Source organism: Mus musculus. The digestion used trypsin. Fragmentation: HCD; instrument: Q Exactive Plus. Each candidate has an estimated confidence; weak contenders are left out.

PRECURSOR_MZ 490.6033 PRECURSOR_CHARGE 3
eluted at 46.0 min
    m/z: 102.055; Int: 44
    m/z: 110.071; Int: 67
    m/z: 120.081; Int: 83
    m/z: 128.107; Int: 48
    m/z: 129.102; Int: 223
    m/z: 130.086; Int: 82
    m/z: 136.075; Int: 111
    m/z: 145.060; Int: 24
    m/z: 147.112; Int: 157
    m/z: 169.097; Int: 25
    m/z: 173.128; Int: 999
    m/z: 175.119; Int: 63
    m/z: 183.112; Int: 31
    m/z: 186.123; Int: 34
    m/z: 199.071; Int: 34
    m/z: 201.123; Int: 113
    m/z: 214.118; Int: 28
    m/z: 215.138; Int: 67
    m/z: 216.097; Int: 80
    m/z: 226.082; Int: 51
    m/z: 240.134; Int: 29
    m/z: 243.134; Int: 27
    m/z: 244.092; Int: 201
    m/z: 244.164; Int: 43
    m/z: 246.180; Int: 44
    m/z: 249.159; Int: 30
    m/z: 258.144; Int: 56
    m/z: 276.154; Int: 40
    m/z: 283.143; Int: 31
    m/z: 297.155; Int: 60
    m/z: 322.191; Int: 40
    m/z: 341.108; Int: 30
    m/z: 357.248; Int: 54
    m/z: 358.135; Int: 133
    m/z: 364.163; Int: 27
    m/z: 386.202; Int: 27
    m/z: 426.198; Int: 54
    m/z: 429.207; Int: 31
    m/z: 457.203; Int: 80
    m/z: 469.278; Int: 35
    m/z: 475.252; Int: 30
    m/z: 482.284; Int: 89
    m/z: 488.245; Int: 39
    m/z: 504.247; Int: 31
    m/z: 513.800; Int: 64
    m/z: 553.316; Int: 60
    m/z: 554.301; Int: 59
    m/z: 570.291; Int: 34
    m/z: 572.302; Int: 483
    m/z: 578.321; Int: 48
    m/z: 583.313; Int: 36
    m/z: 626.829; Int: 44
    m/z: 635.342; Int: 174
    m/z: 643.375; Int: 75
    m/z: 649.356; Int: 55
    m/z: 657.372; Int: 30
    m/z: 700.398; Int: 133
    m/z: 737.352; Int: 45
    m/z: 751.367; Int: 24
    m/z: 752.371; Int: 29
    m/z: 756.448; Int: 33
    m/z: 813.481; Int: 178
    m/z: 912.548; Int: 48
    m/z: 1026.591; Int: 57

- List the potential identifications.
  * SLNENVLKPAQEK (prob. 0.99)

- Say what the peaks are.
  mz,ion
147.11,y1+
276.15,y2+
475.25,y4+
572.30,y5+
700.40,y6+
813.48,y7+
912.55,y8+
1026.59,y9+
513.80,y9++
578.32,y10++
635.34,y11++
201.12,b2+
129.10,y1-H2O+
130.09,y1-NH3+
258.14,y2-H2O+
386.20,y3-H2O+
626.83,y11-NH3++
183.11,b2-H2O+
297.16,b3-H2O+
426.20,b4-H2O+
173.13,a2+
169.10,internal PA
186.12,internal NV-CO
214.12,internal NV
216.10,internal NE-CO
226.08,internal NE-H2O
244.09,internal NE
358.14,internal NEN
457.20,internal NENV
102.06,immonium E